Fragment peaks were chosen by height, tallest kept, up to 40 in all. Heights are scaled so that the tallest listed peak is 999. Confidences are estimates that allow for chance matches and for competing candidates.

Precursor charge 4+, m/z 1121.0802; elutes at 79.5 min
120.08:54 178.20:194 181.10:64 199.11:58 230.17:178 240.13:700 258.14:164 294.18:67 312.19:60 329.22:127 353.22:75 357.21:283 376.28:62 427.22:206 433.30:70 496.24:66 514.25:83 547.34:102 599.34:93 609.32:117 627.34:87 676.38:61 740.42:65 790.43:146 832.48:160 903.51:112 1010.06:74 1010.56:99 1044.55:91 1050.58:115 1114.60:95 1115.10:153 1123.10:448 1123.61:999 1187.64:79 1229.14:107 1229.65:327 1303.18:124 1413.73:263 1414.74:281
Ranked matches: {"GTVVIPTLDSLLFDNYEFPDPETFK(tmt)PEHFLNENGK(tmt)": 0.90}
Mods: a TMT 6/10/11-plex tag on K25 and a TMT 6/10/11-plex tag on K35 | Elemental formula: C202[13C]8H312N44[15N]2O62 | Mass error: +0.7 ppm | Intensity explained: 83% | From protein: Cytochrome P450 2E1 (Cyp2e1, Q05421) | Taxon: Mus musculus | Residues the ladder does not order: G1-V3, I5-F18, P19-D20, P21-E22, T23-K25, P26-E27
Peak labels:
  120.08 imm. F
  181.10 int PT-H2O
  199.11 int PT
  230.17 whole tag
  240.13 b3-H2O
  258.14 b3
  294.18 int IPT-H2O
  312.19 int IPT
  329.22 a4
  357.21 b4
  376.28 y1
  427.22 int PTLD
  433.30 y2
  514.25 int PTLDS
  547.34 y3
  627.34 int PTLDSL
  676.38 y4
  790.43 y5
  832.48 int PETFK(tmt)
  903.51 y6
  1010.06 y13++
  1010.56 y13++ isotope
  1050.58 y7
  1114.60 y15-NH3++
  1115.10 y15-NH3++ isotope
  1123.10 y15++
  1123.61 y15++ isotope
  1187.64 y8
  1229.14 y17++
  1413.73 y10
  1414.74 y10 isotope

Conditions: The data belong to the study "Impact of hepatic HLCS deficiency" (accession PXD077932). Source species: Mus musculus. Conditions of this sample: run type: fraction series; material: liver; genotype: Hlcs floxed; time: 24 h fasted; tmt mix: eGFP-injected control and iCre-injected Hlcs liver knockout; fraction: 6. Proteins were cut into peptides with trypsin. Mass spectrometer Orbitrap Fusion Lumos, fragmentation HCD.